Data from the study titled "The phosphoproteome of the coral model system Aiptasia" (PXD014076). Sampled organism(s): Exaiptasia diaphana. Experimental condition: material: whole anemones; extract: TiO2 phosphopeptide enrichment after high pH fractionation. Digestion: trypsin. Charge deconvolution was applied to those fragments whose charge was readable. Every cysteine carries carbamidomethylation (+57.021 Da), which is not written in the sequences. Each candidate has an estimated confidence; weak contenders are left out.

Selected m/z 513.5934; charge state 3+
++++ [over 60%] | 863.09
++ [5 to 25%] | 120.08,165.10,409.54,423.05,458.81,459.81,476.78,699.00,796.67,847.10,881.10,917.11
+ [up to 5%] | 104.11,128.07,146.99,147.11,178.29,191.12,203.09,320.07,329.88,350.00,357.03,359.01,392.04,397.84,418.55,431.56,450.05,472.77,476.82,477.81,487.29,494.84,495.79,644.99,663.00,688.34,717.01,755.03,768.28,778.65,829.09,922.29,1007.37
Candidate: unknown